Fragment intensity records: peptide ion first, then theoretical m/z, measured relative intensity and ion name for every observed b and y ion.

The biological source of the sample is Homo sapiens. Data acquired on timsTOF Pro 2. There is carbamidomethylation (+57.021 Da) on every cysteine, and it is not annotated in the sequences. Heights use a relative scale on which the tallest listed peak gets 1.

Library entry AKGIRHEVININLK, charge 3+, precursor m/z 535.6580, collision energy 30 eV
<peaks>
147.113 1.00 y1
200.139 0.49 b2
260.197 0.43 y2
374.240 0.89 y3
396.727 0.96 b7(2+)
446.262 0.85 b8(2+)
487.324 0.43 y4
502.804 0.66 b9(2+)
526.346 0.37 b5
559.825 0.97 b10(2+)
601.367 0.62 y5
616.367 0.30 b11(2+)
618.365 0.59 y10(2+)
663.405 0.77 b6
673.389 0.53 b12(2+)
703.417 0.94 y12(2+)
714.451 0.48 y6
813.519 0.13 y7
891.516 0.24 b8
942.562 0.14 y8
1118.643 0.36 b10
</peaks>

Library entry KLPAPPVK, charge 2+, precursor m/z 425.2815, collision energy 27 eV
<peaks>
246.181 0.50 y2
339.239 0.24 b3
507.329 0.33 b5
604.382 1.00 b6
703.450 0.28 b7
</peaks>

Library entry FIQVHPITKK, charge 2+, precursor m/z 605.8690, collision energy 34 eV
<peaks>
275.208 0.66 y2
389.218 0.70 b3
488.287 0.38 b4
489.340 0.20 y4
586.392 1.00 y5
625.346 0.89 b5
723.451 0.64 y6
822.520 0.18 y7
835.482 0.96 b7
950.578 0.86 y8
</peaks>

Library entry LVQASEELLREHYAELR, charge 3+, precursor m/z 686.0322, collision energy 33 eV
<peaks>
288.203 0.26 y2
341.218 0.29 b3
412.255 0.15 b4
417.246 0.21 y3
459.227 0.31 y7(2+)
488.283 0.35 y4
593.820 0.36 y9(2+)
650.362 0.28 y10(2+)
651.346 0.13 y5
703.375 0.29 b12(2+)
714.883 0.19 y11(2+)
779.405 0.25 y12(2+)
788.405 0.31 y6
822.921 0.23 y13(2+)
858.439 0.93 y14(2+)
870.457 0.32 b8
884.947 0.38 b15(2+)
922.469 1.00 y15(2+)
972.003 0.27 y16(2+)
</peaks>

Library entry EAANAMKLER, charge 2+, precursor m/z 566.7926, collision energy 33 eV
<peaks>
272.124 0.26 b3
304.162 0.87 y2
417.246 1.00 y3
545.341 0.24 y4
676.381 0.56 y5
747.418 0.86 y6
829.424 0.30 b8
861.461 0.72 y7
932.498 0.62 y8
</peaks>

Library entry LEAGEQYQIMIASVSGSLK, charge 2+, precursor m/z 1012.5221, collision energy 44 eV
<peaks>
314.171 0.63 b3
347.229 0.39 y3
404.250 0.22 y4
491.282 0.41 y5
500.235 1.00 b5
590.351 0.22 y6
677.383 0.61 y7
748.420 0.83 y8
791.357 0.20 b7
861.504 0.19 y9
992.544 0.39 y10
1032.500 0.43 b9
1105.629 0.98 y11
1163.540 0.37 b10
1233.687 0.65 y12
1276.624 0.48 b11
1396.750 0.28 y13
</peaks>

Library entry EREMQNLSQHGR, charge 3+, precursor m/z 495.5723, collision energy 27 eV
<peaks>
369.199 0.11 y3
497.258 0.57 y4
546.234 0.11 b4
584.290 1.00 y5
697.374 0.41 y6
</peaks>

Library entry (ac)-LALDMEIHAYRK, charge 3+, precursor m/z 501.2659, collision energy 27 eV
<peaks>
394.232 0.60 y6(2+)
458.754 0.57 y7(2+)
466.277 0.59 y3
483.242 0.59 b8(2+)
524.274 0.66 y8(2+)
537.314 0.24 y4
581.787 0.57 y9(2+)
638.329 0.91 y10(2+)
673.848 1.00 y11(2+)
674.373 0.78 y5
787.457 0.35 y6
916.500 0.44 y7
1047.540 0.74 y8
1162.567 0.11 y9
</peaks>